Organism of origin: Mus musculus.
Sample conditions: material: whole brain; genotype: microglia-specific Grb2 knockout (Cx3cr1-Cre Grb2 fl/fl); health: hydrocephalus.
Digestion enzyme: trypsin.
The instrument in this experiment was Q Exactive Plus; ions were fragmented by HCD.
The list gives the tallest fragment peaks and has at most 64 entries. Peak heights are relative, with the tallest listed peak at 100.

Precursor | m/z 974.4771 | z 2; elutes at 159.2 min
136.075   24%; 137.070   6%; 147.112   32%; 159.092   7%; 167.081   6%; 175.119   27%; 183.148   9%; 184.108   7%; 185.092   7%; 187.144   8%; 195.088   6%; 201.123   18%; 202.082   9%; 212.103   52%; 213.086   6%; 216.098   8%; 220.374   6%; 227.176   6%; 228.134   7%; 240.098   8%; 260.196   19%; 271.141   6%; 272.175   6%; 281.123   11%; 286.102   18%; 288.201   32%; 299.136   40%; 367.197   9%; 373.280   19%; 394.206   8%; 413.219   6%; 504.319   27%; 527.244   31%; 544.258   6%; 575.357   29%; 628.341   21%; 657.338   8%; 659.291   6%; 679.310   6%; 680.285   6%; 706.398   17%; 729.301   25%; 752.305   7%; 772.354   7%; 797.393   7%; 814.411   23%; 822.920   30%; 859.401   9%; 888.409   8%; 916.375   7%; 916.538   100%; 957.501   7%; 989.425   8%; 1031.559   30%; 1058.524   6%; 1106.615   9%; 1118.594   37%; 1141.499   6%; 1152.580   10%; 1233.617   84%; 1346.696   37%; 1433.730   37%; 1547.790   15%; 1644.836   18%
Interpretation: DSTPNSLDSDPLMAMLLK (prob. 99%)
Chemical formula: C82H138N20O30S2
Theoretical neutral mass: 1946.9329 Da
Precursor error: +3.5 ppm
Explained intensity: 69%
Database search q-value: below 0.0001
Taxon: Mus musculus
Neutral mass: 1946.940 Da
Marked peaks: 147.112 = y1 | 184.108 = internal PN-CO | 185.092 = internal DP-CO | 201.123 = internal SL | 202.082 = internal NS | 212.103 = internal PN | 213.086 = internal DP | 227.176 = internal LL | 260.196 = y2 | 281.123 = internal PNS-H2O | 286.102 = b3-H2O | 299.136 = internal PNS | 373.280 = y3 | 413.219 = internal PLMA | 504.319 = y4 | 527.244 = internal PNSLD | 544.258 = internal PLMAM | 575.357 = y5 | 706.398 = y6 | 814.411 = y15-NH3^2+ | 822.920 = y15^2+ | 916.538 = y8 | 1031.559 = y9 | 1118.594 = y10 | 1233.617 = y11 | 1346.696 = y12 | 1433.730 = y13 | 1547.790 = y14 | 1644.836 = y15